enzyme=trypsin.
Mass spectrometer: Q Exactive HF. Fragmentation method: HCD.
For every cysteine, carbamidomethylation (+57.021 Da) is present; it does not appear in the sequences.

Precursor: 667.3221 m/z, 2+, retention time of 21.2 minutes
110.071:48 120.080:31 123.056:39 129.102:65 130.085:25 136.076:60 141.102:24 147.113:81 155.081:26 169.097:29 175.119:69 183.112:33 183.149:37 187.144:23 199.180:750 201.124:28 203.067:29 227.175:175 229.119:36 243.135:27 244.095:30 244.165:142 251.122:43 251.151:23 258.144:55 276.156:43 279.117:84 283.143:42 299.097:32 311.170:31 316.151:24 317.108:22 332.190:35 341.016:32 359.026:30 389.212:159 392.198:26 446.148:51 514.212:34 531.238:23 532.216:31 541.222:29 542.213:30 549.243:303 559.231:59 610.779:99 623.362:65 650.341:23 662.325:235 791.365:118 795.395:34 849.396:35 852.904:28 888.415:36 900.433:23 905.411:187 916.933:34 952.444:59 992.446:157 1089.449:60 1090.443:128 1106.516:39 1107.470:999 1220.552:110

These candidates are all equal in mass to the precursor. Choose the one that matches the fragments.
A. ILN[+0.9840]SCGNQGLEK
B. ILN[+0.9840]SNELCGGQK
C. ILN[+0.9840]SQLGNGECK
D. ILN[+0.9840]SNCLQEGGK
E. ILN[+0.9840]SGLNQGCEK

Option B.

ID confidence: 0.99
Peak annotations: 1107.470: y10; 199.180: a2; 549.243: y5; 662.325: y6; 905.411: y8; 227.175: b2; 389.212: y4; 992.446: y9; 1090.443: y10-NH3; 791.365: y7; 1220.552: y11; 610.779: y11^2; 147.113: y1; 129.102: y1-H2O; 1089.449: y10-H2O; 258.144: y2-NH3; 446.148: int(N[+0.9840]SNE); 229.119: int(LN[+0.9840]); 332.190: y3; 299.097: int(N[+0.9840]SN-H2O); 532.216: y5-NH3; 203.067: int(N[+0.9840]S); 201.124: int(LN[+0.9840]-CO); 243.135: int(EL); 130.085: y1-NH3; 316.151: int(LN[+0.9840]S); 317.108: int(N[+0.9840]SN)